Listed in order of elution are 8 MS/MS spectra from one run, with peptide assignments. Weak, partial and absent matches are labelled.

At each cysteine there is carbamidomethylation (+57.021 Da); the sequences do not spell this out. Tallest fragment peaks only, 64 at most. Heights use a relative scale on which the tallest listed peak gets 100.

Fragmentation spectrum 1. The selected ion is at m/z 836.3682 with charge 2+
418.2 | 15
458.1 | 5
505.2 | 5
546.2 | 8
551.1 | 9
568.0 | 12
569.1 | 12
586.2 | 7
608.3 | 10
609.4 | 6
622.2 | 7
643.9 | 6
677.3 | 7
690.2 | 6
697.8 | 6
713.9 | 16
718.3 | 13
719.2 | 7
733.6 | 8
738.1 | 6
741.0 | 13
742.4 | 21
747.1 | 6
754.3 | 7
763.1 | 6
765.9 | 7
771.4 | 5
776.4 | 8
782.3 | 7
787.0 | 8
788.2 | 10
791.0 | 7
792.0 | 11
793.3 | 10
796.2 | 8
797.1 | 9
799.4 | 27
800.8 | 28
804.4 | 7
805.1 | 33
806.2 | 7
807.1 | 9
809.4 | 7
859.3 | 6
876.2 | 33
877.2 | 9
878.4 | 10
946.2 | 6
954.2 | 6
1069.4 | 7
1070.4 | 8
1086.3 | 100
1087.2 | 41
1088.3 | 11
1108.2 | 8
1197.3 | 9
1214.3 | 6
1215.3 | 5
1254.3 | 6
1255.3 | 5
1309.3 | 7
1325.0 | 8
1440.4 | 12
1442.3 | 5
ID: GMGPDQPIASNADAN(+0.98)GR
Certainty: 98%
Precursor error: -6.0 ppm; Share of listed intensity explained: 51%; Protein: OmpA/MotB domain-containing protein (yiaD, Q88PS5); Location: 192-208; Observed mass: 1670.722 Da
Fragment assignments:
418.2 | 15 = y4
458.1 | 5 = b5
505.2 | 5 = unassigned
546.2 | 8 = unassigned
551.1 | 9 = unassigned
568.0 | 12 = b6-H2O
569.1 | 12 = unassigned
586.2 | 7 = unassigned
608.3 | 10 = unassigned
609.4 | 6 = unassigned
622.2 | 7 = unassigned
643.9 | 6 = unassigned
677.3 | 7 = unassigned
690.2 | 6 = unassigned
697.8 | 6 = unassigned
713.9 | 16 = y14++
718.3 | 13 = y7
719.2 | 7 = y7 iso1
733.6 | 8 = unassigned
738.1 | 6 = unassigned
741.0 | 13 = unassigned
742.4 | 21 = y15++
747.1 | 6 = unassigned
754.3 | 7 = unassigned
763.1 | 6 = unassigned
765.9 | 7 = unassigned
771.4 | 5 = unassigned
776.4 | 8 = unassigned
782.3 | 7 = unassigned
787.0 | 8 = unassigned
788.2 | 10 = y8-NH3
791.0 | 7 = unassigned
792.0 | 11 = unassigned
793.3 | 10 = unassigned
796.2 | 8 = b8
797.1 | 9 = unassigned
799.4 | 27 = unassigned
800.8 | 28 = unassigned
804.4 | 7 = unassigned
805.1 | 33 = y8
806.2 | 7 = y8 iso1
807.1 | 9 = unassigned
809.4 | 7 = unassigned
859.3 | 6 = y9-NH3
876.2 | 33 = y9
877.2 | 9 = y9 iso1
878.4 | 10 = unassigned
946.2 | 6 = unassigned
954.2 | 6 = b10
1069.4 | 7 = y11-NH3
1070.4 | 8 = unassigned
1086.3 | 100 = y11
1087.2 | 41 = y11 iso1
1088.3 | 11 = unassigned
1108.2 | 8 = unassigned
1197.3 | 9 = unassigned
1214.3 | 6 = unassigned
1215.3 | 5 = unassigned
1254.3 | 6 = b13
1255.3 | 5 = b13 iso1
1309.3 | 7 = unassigned
1325.0 | 8 = unassigned
1440.4 | 12 = b15
1442.3 | 5 = unassigned

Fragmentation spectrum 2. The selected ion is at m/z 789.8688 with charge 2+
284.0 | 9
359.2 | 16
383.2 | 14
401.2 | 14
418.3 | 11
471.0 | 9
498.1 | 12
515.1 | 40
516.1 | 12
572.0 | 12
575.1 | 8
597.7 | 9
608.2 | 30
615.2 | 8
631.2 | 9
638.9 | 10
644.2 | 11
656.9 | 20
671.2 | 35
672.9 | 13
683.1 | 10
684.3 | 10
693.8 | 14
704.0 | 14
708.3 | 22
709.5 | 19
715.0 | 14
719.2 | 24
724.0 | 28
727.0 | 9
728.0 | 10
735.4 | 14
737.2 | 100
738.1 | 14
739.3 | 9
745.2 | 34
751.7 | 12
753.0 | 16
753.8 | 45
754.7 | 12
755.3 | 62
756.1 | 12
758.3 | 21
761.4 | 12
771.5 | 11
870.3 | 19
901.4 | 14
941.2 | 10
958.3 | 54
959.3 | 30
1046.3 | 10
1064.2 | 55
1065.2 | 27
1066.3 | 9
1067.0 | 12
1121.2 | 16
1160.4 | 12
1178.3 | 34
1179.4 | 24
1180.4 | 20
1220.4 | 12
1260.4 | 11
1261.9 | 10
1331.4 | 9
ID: VDSVGYGETRPVADN
Certainty: 99%
Precursor error: -5.8 ppm; Share of listed intensity explained: 34%; Protein: Outer membrane porin F (oprF, Q88L46); Location: 309-323; Observed mass: 1577.723 Da; Termini: one end was not made by the enzyme
Fragment assignments:
284.0 | 9 = b3-H2O
359.2 | 16 = unassigned
383.2 | 14 = b4-H2O
401.2 | 14 = unassigned
418.3 | 11 = unassigned
471.0 | 9 = unassigned
498.1 | 12 = y5-NH3
515.1 | 40 = y5
516.1 | 12 = y5 iso1
572.0 | 12 = unassigned
575.1 | 8 = unassigned
597.7 | 9 = unassigned
608.2 | 30 = unassigned
615.2 | 8 = unassigned
631.2 | 9 = unassigned
638.9 | 10 = unassigned
644.2 | 11 = unassigned
656.9 | 20 = unassigned
671.2 | 35 = y6
672.9 | 13 = unassigned
683.1 | 10 = unassigned
684.3 | 10 = unassigned
693.8 | 14 = unassigned
704.0 | 14 = unassigned
708.3 | 22 = unassigned
709.5 | 19 = unassigned
715.0 | 14 = unassigned
719.2 | 24 = unassigned
724.0 | 28 = unassigned
727.0 | 9 = unassigned
728.0 | 10 = unassigned
735.4 | 14 = unassigned
737.2 | 100 = unassigned
738.1 | 14 = unassigned
739.3 | 9 = unassigned
745.2 | 34 = unassigned
751.7 | 12 = unassigned
753.0 | 16 = unassigned
753.8 | 45 = unassigned
754.7 | 12 = unassigned
755.3 | 62 = unassigned
756.1 | 12 = unassigned
758.3 | 21 = unassigned
761.4 | 12 = unassigned
771.5 | 11 = unassigned
870.3 | 19 = unassigned
901.4 | 14 = y8
941.2 | 10 = y9-NH3
958.3 | 54 = y9
959.3 | 30 = y9 iso1
1046.3 | 10 = b10-H2O
1064.2 | 55 = b10
1065.2 | 27 = b10 iso1
1066.3 | 9 = unassigned
1067.0 | 12 = unassigned
1121.2 | 16 = y10
1160.4 | 12 = y11-H2O
1178.3 | 34 = y11
1179.4 | 24 = y11 iso1
1180.4 | 20 = unassigned
1220.4 | 12 = unassigned
1260.4 | 11 = b12
1261.9 | 10 = unassigned
1331.4 | 9 = b13

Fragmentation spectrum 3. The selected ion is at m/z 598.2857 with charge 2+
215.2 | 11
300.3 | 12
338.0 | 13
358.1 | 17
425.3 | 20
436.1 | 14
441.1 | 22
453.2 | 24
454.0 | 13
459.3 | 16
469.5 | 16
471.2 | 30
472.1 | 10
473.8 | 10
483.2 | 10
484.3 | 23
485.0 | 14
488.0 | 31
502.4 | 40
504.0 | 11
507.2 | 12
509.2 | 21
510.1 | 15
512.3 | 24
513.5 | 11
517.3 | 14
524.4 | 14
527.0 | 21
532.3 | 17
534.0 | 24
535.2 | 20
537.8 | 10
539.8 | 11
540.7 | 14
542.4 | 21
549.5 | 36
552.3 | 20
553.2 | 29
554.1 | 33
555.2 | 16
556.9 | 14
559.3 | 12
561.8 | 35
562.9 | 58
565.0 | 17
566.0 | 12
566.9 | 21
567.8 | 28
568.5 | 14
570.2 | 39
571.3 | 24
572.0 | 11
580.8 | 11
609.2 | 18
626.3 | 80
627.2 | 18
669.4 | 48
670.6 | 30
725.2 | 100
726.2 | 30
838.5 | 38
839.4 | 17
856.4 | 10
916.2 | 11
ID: N(+0.98)GGQIVNSYSR
Certainty: 95%
Precursor error: -5.1 ppm; Share of listed intensity explained: 34%; Protein: Gamma-glutamylputrescine oxidase (puuB, Q88K44); Location: 71-81; Observed mass: 1194.557 Da
Fragment assignments:
215.2 | 11 = unassigned
300.3 | 12 = unassigned
338.0 | 13 = unassigned
358.1 | 17 = b4
425.3 | 20 = y3
436.1 | 14 = unassigned
441.1 | 22 = unassigned
453.2 | 24 = b5-H2O
454.0 | 13 = unassigned
459.3 | 16 = unassigned
469.5 | 16 = unassigned
471.2 | 30 = b5
472.1 | 10 = b5 iso1
473.8 | 10 = unassigned
483.2 | 10 = unassigned
484.3 | 23 = unassigned
485.0 | 14 = unassigned
488.0 | 31 = unassigned
502.4 | 40 = unassigned
504.0 | 11 = unassigned
507.2 | 12 = unassigned
509.2 | 21 = unassigned
510.1 | 15 = unassigned
512.3 | 24 = y4
513.5 | 11 = unassigned
517.3 | 14 = unassigned
524.4 | 14 = unassigned
527.0 | 21 = unassigned
532.3 | 17 = unassigned
534.0 | 24 = unassigned
535.2 | 20 = unassigned
537.8 | 10 = unassigned
539.8 | 11 = unassigned
540.7 | 14 = unassigned
542.4 | 21 = unassigned
549.5 | 36 = unassigned
552.3 | 20 = b6-H2O
553.2 | 29 = b6-NH3
554.1 | 33 = unassigned
555.2 | 16 = unassigned
556.9 | 14 = unassigned
559.3 | 12 = unassigned
561.8 | 35 = unassigned
562.9 | 58 = unassigned
565.0 | 17 = unassigned
566.0 | 12 = unassigned
566.9 | 21 = unassigned
567.8 | 28 = unassigned
568.5 | 14 = unassigned
570.2 | 39 = b6
571.3 | 24 = unassigned
572.0 | 11 = unassigned
580.8 | 11 = unassigned
609.2 | 18 = unassigned
626.3 | 80 = y5
627.2 | 18 = y5 iso1
669.4 | 48 = unassigned
670.6 | 30 = unassigned
725.2 | 100 = y6
726.2 | 30 = y6 iso1
838.5 | 38 = y7
839.4 | 17 = y7 iso1
856.4 | 10 = unassigned
916.2 | 11 = unassigned

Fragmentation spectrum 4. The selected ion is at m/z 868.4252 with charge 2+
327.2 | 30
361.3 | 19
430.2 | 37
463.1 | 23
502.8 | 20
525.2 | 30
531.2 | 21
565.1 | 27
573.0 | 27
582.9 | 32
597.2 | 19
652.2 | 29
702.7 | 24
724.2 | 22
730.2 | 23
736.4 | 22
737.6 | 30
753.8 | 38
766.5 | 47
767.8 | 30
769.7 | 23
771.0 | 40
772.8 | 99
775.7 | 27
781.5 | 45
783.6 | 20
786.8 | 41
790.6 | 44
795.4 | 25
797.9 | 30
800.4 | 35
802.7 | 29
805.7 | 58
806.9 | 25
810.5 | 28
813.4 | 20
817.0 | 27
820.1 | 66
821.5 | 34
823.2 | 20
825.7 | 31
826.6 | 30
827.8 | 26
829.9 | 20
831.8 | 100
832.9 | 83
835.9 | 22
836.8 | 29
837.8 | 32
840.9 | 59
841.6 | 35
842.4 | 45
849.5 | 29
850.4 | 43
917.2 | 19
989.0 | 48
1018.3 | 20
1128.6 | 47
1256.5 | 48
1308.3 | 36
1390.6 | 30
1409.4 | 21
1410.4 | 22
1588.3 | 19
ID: NLVTYQTDAN(+0.98)GQPVSK
Certainty: 40%
Observed mass: 1734.836 Da
Fragment assignments:
327.2 | 30 = b3
361.3 | 19 = unassigned
430.2 | 37 = y4
463.1 | 23 = unassigned
502.8 | 20 = unassigned
525.2 | 30 = unassigned
531.2 | 21 = unassigned
565.1 | 27 = unassigned
573.0 | 27 = b5-H2O or y11++
582.9 | 32 = unassigned
597.2 | 19 = y6-H2O
652.2 | 29 = unassigned
702.7 | 24 = unassigned
724.2 | 22 = unassigned
730.2 | 23 = y7
736.4 | 22 = unassigned
737.6 | 30 = unassigned
753.8 | 38 = unassigned
766.5 | 47 = unassigned
767.8 | 30 = unassigned
769.7 | 23 = unassigned
771.0 | 40 = unassigned
772.8 | 99 = unassigned
775.7 | 27 = unassigned
781.5 | 45 = unassigned
783.6 | 20 = unassigned
786.8 | 41 = unassigned
790.6 | 44 = unassigned
795.4 | 25 = unassigned
797.9 | 30 = unassigned
800.4 | 35 = unassigned
802.7 | 29 = unassigned
805.7 | 58 = unassigned
806.9 | 25 = unassigned
810.5 | 28 = unassigned
813.4 | 20 = unassigned
817.0 | 27 = unassigned
820.1 | 66 = b7
821.5 | 34 = unassigned
823.2 | 20 = unassigned
825.7 | 31 = unassigned
826.6 | 30 = unassigned
827.8 | 26 = unassigned
829.9 | 20 = unassigned
831.8 | 100 = unassigned
832.9 | 83 = unassigned
835.9 | 22 = unassigned
836.8 | 29 = unassigned
837.8 | 32 = unassigned
840.9 | 59 = unassigned
841.6 | 35 = unassigned
842.4 | 45 = unassigned
849.5 | 29 = unassigned
850.4 | 43 = unassigned
917.2 | 19 = b8-H2O
989.0 | 48 = unassigned
1018.3 | 20 = unassigned
1128.6 | 47 = unassigned
1256.5 | 48 = unassigned
1308.3 | 36 = y12
1390.6 | 30 = unassigned
1409.4 | 21 = y13
1410.4 | 22 = y13 iso1
1588.3 | 19 = unassigned

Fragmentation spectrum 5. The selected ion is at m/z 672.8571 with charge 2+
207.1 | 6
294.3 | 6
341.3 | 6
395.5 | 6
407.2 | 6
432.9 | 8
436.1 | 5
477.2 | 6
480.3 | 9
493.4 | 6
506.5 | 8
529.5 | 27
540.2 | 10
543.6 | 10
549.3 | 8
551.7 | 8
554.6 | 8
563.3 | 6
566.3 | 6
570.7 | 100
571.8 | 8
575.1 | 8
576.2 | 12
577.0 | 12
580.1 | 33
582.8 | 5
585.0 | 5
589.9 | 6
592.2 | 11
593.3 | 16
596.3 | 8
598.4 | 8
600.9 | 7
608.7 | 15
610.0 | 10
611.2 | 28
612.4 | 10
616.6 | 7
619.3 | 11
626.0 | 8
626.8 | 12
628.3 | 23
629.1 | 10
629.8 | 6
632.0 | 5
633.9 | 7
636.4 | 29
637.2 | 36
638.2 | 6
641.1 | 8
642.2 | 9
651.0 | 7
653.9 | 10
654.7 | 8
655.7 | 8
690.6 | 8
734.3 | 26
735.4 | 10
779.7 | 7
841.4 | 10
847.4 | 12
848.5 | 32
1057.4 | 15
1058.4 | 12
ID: VSTPLIGPFN(+0.98)GNK
Certainty: 75%
Runners-up: VSTPLIGPFNGN(+0.98)K - 20%
Localization is not certain.
Protein: Long-chain fatty acid transporter (PP_1689, Q88M85); Location: 238-250; Observed mass: 1343.700 Da
Fragment assignments, assuming the first:
207.1 | 6 = unassigned
294.3 | 6 = unassigned
341.3 | 6 = unassigned
395.5 | 6 = unassigned
407.2 | 6 = unassigned
432.9 | 8 = y4
436.1 | 5 = unassigned
477.2 | 6 = unassigned
480.3 | 9 = b5-H2O
493.4 | 6 = unassigned
506.5 | 8 = unassigned
529.5 | 27 = y10++
540.2 | 10 = unassigned
543.6 | 10 = unassigned
549.3 | 8 = unassigned
551.7 | 8 = unassigned
554.6 | 8 = unassigned
563.3 | 6 = unassigned
566.3 | 6 = unassigned
570.7 | 100 = y11-H2O++
571.8 | 8 = unassigned
575.1 | 8 = unassigned
576.2 | 12 = unassigned
577.0 | 12 = unassigned
580.1 | 33 = y5
582.8 | 5 = unassigned
585.0 | 5 = unassigned
589.9 | 6 = unassigned
592.2 | 11 = unassigned
593.3 | 16 = b6-H2O
596.3 | 8 = unassigned
598.4 | 8 = unassigned
600.9 | 7 = unassigned
608.7 | 15 = unassigned
610.0 | 10 = unassigned
611.2 | 28 = b6
612.4 | 10 = b6 iso1
616.6 | 7 = unassigned
619.3 | 11 = unassigned
626.0 | 8 = unassigned
626.8 | 12 = unassigned
628.3 | 23 = unassigned
629.1 | 10 = unassigned
629.8 | 6 = unassigned
632.0 | 5 = unassigned
633.9 | 7 = unassigned
636.4 | 29 = unassigned
637.2 | 36 = unassigned
638.2 | 6 = unassigned
641.1 | 8 = unassigned
642.2 | 9 = unassigned
651.0 | 7 = unassigned
653.9 | 10 = unassigned
654.7 | 8 = unassigned
655.7 | 8 = unassigned
690.6 | 8 = unassigned
734.3 | 26 = y7
735.4 | 10 = y7 iso1
779.7 | 7 = unassigned
841.4 | 10 = unassigned
847.4 | 12 = y8
848.5 | 32 = unassigned
1057.4 | 15 = y10
1058.4 | 12 = y10 iso1

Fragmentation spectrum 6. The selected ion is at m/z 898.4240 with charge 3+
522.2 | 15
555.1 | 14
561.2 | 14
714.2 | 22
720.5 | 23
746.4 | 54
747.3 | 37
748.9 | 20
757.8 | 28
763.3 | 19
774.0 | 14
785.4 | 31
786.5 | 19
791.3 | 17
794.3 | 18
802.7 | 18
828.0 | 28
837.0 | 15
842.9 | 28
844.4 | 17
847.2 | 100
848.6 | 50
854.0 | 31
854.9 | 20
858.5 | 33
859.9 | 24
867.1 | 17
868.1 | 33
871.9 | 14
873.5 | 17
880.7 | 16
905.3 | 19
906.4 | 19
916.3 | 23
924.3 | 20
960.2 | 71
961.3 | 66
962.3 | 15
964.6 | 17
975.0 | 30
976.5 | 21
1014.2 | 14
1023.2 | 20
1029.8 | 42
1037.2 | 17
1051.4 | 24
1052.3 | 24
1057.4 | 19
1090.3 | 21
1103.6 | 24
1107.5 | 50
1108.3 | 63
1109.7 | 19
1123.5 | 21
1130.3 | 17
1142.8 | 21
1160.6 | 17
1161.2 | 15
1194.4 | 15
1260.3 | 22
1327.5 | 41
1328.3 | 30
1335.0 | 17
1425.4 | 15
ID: DFKN(+0.98)DGNLFGGSIGYFLTDDVELR
Certainty: 45%
Runners-up: DFKNDGN(+0.98)LFGGSIGYFLTDDVELR - 35%
Localization is not certain.
Observed mass: 2692.250 Da
Fragment assignments, assuming the first:
522.2 | 15 = unassigned
555.1 | 14 = b10++
561.2 | 14 = unassigned
714.2 | 22 = unassigned
720.5 | 23 = unassigned
746.4 | 54 = y6
747.3 | 37 = unassigned
748.9 | 20 = unassigned
757.8 | 28 = unassigned
763.3 | 19 = unassigned
774.0 | 14 = unassigned
785.4 | 31 = unassigned
786.5 | 19 = unassigned
791.3 | 17 = unassigned
794.3 | 18 = unassigned
802.7 | 18 = unassigned
828.0 | 28 = unassigned
837.0 | 15 = unassigned
842.9 | 28 = unassigned
844.4 | 17 = unassigned
847.2 | 100 = y7
848.6 | 50 = unassigned
854.0 | 31 = unassigned
854.9 | 20 = unassigned
858.5 | 33 = b16-H2O++
859.9 | 24 = unassigned
867.1 | 17 = unassigned
868.1 | 33 = unassigned
871.9 | 14 = unassigned
873.5 | 17 = unassigned
880.7 | 16 = unassigned
905.3 | 19 = b8
906.4 | 19 = unassigned
916.3 | 23 = unassigned
924.3 | 20 = b17++
960.2 | 71 = y8
961.3 | 66 = unassigned
962.3 | 15 = unassigned
964.6 | 17 = unassigned
975.0 | 30 = unassigned
976.5 | 21 = unassigned
1014.2 | 14 = unassigned
1023.2 | 20 = unassigned
1029.8 | 42 = unassigned
1037.2 | 17 = y19++
1051.4 | 24 = unassigned
1052.3 | 24 = b9
1057.4 | 19 = unassigned
1090.3 | 21 = y9-NH3
1103.6 | 24 = unassigned
1107.5 | 50 = y9
1108.3 | 63 = unassigned
1109.7 | 19 = unassigned
1123.5 | 21 = unassigned
1130.3 | 17 = unassigned
1142.8 | 21 = unassigned
1160.6 | 17 = unassigned
1161.2 | 15 = unassigned
1194.4 | 15 = b22-H2O++
1260.3 | 22 = b23++
1327.5 | 41 = y11
1328.3 | 30 = unassigned
1335.0 | 17 = unassigned
1425.4 | 15 = unassigned

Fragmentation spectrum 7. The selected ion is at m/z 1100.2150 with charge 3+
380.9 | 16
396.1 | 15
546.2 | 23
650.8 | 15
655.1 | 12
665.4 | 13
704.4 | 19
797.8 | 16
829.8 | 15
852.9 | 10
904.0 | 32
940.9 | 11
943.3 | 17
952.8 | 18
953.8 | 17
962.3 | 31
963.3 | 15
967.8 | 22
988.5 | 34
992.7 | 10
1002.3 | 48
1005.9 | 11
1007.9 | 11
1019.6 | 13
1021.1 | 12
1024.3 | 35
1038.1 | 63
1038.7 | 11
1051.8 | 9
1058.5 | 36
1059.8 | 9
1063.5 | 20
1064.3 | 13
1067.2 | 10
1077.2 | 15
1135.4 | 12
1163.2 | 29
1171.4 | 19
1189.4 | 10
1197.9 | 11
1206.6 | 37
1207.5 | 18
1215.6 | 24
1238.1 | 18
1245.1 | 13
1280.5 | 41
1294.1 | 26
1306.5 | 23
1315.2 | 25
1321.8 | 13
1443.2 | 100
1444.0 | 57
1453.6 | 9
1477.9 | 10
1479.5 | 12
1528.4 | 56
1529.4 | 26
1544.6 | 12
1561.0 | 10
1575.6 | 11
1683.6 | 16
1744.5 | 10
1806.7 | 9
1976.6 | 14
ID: QLTAPEVFSSYVAVGDFEGYLHLLSQVDGR picked at isotope +1
Certainty: 90%
Share of listed intensity explained: 32%; Protein: Outer membrane protein assembly factor BamB (bamB, Q88PJ4); Location: 313-342; Observed mass: 3297.623 Da (M+1 peak)
Fragment assignments:
380.9 | 16 = unassigned
396.1 | 15 = b4-H2O
546.2 | 23 = unassigned
650.8 | 15 = unassigned
655.1 | 12 = unassigned
665.4 | 13 = unassigned
704.4 | 19 = unassigned
797.8 | 16 = unassigned
829.8 | 15 = unassigned
852.9 | 10 = unassigned
904.0 | 32 = unassigned
940.9 | 11 = unassigned
943.3 | 17 = unassigned
952.8 | 18 = y17++
953.8 | 17 = unassigned
962.3 | 31 = y26+++ or b18-H2O++
963.3 | 15 = unassigned
967.8 | 22 = unassigned
988.5 | 34 = y18++
992.7 | 10 = unassigned
1002.3 | 48 = unassigned
1005.9 | 11 = unassigned
1007.9 | 11 = unassigned
1019.6 | 13 = y28+++
1021.1 | 12 = unassigned
1024.3 | 35 = y9
1038.1 | 63 = y19++
1038.7 | 11 = unassigned
1051.8 | 9 = unassigned
1058.5 | 36 = unassigned
1059.8 | 9 = unassigned
1063.5 | 20 = unassigned
1064.3 | 13 = unassigned
1067.2 | 10 = unassigned
1077.2 | 15 = unassigned
1135.4 | 12 = unassigned
1163.2 | 29 = y21++
1171.4 | 19 = unassigned
1189.4 | 10 = unassigned
1197.9 | 11 = unassigned
1206.6 | 37 = unassigned
1207.5 | 18 = unassigned
1215.6 | 24 = unassigned
1238.1 | 18 = unassigned
1245.1 | 13 = unassigned
1280.5 | 41 = y23++
1294.1 | 26 = unassigned
1306.5 | 23 = unassigned
1315.2 | 25 = unassigned
1321.8 | 13 = unassigned
1443.2 | 100 = y26++
1444.0 | 57 = unassigned
1453.6 | 9 = unassigned
1477.9 | 10 = unassigned
1479.5 | 12 = unassigned
1528.4 | 56 = y28++
1529.4 | 26 = unassigned
1544.6 | 12 = unassigned
1561.0 | 10 = unassigned
1575.6 | 11 = unassigned
1683.6 | 16 = unassigned
1744.5 | 10 = unassigned
1806.7 | 9 = unassigned
1976.6 | 14 = unassigned

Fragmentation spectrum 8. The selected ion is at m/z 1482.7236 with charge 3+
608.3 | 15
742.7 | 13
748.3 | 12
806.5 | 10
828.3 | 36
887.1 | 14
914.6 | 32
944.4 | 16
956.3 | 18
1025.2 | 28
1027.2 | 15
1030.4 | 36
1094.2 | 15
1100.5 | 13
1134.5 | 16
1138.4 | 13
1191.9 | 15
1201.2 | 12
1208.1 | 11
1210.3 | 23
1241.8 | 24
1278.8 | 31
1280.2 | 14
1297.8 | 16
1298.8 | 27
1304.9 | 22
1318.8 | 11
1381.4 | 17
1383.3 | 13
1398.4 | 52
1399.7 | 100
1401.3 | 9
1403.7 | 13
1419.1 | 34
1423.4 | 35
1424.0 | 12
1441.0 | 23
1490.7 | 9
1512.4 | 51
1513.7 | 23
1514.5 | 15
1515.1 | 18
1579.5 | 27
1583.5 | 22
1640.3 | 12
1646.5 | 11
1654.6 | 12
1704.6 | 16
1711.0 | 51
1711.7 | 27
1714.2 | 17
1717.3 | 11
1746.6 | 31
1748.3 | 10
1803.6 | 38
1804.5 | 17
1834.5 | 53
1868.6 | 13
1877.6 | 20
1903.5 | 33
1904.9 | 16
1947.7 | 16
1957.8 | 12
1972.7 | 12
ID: ENTGGSFLYHLENNQVVVGLIVDLSYANPYLSPFDEFQR picked at isotope +1
Certainty: 85%
Share of listed intensity explained: 29%; Protein: Electron transfer flavoprotein-ubiquinone oxidoreductase (PP_4203, Q88F95); Location: 253-291; Observed mass: 4445.149 Da (M+1 peak)
Fragment assignments:
608.3 | 15 = unassigned
742.7 | 13 = unassigned
748.3 | 12 = unassigned
806.5 | 10 = unassigned
828.3 | 36 = unassigned
887.1 | 14 = unassigned
914.6 | 32 = unassigned
944.4 | 16 = unassigned
956.3 | 18 = unassigned
1025.2 | 28 = y8
1027.2 | 15 = unassigned
1030.4 | 36 = b19++
1094.2 | 15 = unassigned
1100.5 | 13 = unassigned
1134.5 | 16 = unassigned
1138.4 | 13 = y9
1191.9 | 15 = unassigned
1201.2 | 12 = unassigned
1208.1 | 11 = unassigned
1210.3 | 23 = unassigned
1241.8 | 24 = unassigned
1278.8 | 31 = unassigned
1280.2 | 14 = unassigned
1297.8 | 16 = unassigned
1298.8 | 27 = unassigned
1304.9 | 22 = unassigned
1318.8 | 11 = unassigned
1381.4 | 17 = y11-NH3
1383.3 | 13 = unassigned
1398.4 | 52 = y11
1399.7 | 100 = unassigned
1401.3 | 9 = y37+++
1403.7 | 13 = unassigned
1419.1 | 34 = unassigned
1423.4 | 35 = unassigned
1424.0 | 12 = unassigned
1441.0 | 23 = unassigned
1490.7 | 9 = unassigned
1512.4 | 51 = y12
1513.7 | 23 = unassigned
1514.5 | 15 = unassigned
1515.1 | 18 = b28-H2O++
1579.5 | 27 = unassigned
1583.5 | 22 = y13
1640.3 | 12 = unassigned
1646.5 | 11 = unassigned
1654.6 | 12 = b30++
1704.6 | 16 = b15
1711.0 | 51 = b31++
1711.7 | 27 = unassigned
1714.2 | 17 = unassigned
1717.3 | 11 = unassigned
1746.6 | 31 = y14
1748.3 | 10 = unassigned
1803.6 | 38 = b16
1804.5 | 17 = b16 iso1
1834.5 | 53 = unassigned
1868.6 | 13 = unassigned
1877.6 | 20 = unassigned
1903.5 | 33 = unassigned
1904.9 | 16 = unassigned
1947.7 | 16 = unassigned
1957.8 | 12 = unassigned
1972.7 | 12 = unassigned

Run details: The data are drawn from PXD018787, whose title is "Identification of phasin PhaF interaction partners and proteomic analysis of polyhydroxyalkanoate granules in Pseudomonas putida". The sample was taken from Pseudomonas putida KT2440. Sample conditions: strain: KT2440; material: PHA granules; medium: M63 nitrogen-limited minimal medium with 15 mM sodium octanoate; time: 24 hours; extract: glycerol gradient granule isolation. Proteins were digested with trypsin. Precursors were fragmented using CID; instrument: LTQ Orbitrap Velos. The fragment scans are low resolution (about ±0.5 m/z).